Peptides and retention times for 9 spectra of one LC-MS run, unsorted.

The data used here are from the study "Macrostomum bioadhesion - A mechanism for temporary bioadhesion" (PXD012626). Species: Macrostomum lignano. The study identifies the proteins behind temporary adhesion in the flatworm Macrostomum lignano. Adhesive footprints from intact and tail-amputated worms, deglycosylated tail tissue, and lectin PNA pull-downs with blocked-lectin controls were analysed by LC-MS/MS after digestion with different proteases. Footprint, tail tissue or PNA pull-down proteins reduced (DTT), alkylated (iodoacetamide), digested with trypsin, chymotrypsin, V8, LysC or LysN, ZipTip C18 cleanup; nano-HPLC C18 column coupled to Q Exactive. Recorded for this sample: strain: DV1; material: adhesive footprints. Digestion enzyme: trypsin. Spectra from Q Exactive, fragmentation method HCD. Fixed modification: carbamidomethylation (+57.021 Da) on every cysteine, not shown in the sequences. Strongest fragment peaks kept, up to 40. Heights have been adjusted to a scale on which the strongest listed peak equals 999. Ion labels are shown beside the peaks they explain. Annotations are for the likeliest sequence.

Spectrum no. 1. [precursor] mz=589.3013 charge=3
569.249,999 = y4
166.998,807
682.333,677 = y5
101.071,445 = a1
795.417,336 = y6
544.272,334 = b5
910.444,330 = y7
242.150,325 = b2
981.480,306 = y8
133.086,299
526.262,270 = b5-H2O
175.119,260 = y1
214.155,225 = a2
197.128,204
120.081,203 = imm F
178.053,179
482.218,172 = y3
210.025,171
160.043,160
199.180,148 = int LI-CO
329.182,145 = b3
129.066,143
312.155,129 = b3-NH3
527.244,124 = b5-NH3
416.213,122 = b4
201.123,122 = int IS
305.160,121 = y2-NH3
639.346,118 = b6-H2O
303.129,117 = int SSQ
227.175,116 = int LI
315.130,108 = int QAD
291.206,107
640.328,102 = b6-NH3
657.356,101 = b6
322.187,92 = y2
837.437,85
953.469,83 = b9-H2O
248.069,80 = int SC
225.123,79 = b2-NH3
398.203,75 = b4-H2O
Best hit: QISSQIQADLISCFR
Estimated probability: 0.99
RT: 42.9 min

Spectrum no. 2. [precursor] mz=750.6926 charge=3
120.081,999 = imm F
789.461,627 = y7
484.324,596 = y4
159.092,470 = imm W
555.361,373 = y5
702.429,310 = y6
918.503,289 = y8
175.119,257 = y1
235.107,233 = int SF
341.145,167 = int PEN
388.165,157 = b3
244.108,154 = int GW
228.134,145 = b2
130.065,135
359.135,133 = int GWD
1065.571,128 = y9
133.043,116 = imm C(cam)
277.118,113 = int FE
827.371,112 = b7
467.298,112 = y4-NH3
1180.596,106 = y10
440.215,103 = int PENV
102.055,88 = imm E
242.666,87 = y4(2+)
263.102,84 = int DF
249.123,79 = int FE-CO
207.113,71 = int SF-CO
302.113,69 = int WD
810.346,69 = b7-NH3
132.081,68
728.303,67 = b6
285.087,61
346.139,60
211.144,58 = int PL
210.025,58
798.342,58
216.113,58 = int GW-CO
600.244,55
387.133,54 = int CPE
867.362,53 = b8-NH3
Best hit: INCPENVGWDFESFAPLVR
Estimated probability: 0.99
RT: 48.4 min

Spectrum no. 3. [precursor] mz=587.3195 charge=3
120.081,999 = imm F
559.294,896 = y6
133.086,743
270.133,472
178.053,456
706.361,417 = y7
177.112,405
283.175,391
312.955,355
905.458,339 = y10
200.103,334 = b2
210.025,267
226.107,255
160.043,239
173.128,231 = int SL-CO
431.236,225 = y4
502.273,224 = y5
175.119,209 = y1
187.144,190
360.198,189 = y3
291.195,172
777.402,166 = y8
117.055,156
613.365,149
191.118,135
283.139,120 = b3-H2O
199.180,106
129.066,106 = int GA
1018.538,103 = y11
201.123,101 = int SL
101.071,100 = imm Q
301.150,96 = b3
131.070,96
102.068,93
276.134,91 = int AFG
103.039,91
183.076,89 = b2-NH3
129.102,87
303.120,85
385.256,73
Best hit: AQTIQSLIGAAFGAAGQR
Estimated probability: 0.99
RT: 48.4 min

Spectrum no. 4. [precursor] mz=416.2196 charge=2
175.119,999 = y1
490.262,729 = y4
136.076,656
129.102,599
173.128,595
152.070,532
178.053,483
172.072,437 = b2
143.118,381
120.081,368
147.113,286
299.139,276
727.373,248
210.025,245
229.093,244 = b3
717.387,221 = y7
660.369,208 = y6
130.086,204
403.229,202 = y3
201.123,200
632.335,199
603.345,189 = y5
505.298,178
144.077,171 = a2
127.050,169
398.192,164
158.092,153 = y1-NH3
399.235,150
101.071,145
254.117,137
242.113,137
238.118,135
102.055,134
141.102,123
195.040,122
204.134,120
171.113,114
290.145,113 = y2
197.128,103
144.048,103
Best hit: NGGLSLDR
Estimated probability: 0.99
RT: 24.5 min

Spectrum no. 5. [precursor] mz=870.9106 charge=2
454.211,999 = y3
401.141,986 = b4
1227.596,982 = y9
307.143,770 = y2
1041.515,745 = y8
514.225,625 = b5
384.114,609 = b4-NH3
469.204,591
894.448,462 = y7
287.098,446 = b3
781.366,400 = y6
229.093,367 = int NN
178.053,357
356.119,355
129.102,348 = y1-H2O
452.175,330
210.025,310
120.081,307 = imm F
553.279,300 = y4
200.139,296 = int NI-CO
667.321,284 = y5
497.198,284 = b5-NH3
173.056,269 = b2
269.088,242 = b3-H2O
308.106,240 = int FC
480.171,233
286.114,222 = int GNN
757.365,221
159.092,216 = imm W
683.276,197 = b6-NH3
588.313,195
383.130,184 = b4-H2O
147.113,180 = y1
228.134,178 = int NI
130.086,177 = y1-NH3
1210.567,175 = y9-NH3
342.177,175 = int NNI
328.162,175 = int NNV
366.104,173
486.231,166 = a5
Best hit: DGNNIWFLNNVFCK
Estimated probability: 0.99
RT: 48.9 min

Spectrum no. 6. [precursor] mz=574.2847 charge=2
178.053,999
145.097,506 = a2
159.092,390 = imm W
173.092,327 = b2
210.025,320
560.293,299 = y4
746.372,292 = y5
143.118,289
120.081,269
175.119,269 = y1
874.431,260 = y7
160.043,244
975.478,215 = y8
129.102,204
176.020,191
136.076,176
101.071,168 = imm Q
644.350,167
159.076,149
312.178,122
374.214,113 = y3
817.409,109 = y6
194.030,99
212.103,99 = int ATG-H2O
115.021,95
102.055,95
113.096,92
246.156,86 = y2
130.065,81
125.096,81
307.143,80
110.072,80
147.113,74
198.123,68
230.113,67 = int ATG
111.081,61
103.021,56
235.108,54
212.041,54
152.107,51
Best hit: TATGAWWQAR
Estimated probability: 0.99
RT: 34.0 min

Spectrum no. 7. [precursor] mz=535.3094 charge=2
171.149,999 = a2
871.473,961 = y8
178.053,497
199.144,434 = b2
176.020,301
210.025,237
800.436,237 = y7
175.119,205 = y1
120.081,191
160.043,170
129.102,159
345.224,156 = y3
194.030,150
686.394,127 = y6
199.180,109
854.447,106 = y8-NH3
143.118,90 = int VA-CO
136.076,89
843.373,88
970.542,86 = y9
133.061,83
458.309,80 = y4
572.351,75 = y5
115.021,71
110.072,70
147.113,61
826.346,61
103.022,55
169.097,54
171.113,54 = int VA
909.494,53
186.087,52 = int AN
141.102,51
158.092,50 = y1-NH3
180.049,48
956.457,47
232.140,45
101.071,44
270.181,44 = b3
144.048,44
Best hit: VVANNNLGLR
Estimated probability: 0.99
RT: 26.0 min

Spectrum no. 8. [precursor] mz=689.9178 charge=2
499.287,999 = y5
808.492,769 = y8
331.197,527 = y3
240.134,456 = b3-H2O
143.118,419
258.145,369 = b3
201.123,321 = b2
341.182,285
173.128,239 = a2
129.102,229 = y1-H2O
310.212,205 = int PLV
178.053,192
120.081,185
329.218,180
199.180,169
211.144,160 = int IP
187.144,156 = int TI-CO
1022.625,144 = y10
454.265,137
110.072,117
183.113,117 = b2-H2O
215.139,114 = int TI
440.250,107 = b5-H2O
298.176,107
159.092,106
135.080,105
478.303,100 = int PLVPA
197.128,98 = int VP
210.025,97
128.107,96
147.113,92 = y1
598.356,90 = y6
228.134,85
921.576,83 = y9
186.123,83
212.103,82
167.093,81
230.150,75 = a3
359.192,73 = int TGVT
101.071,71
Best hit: VTGVTIPLVPAPSK
Estimated probability: 0.99
RT: 37.3 min

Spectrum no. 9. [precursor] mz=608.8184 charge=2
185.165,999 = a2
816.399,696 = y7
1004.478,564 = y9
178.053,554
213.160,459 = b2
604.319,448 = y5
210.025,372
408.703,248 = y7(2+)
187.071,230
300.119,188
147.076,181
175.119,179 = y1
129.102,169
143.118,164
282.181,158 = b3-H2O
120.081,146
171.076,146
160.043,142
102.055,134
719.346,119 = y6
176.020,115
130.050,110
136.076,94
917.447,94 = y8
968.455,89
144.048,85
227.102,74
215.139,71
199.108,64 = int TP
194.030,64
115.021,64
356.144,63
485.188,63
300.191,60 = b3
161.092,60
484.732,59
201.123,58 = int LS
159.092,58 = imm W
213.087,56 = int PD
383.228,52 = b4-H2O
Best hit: VLSTPDGSVWR
Estimated probability: 0.99
RT: 32.6 min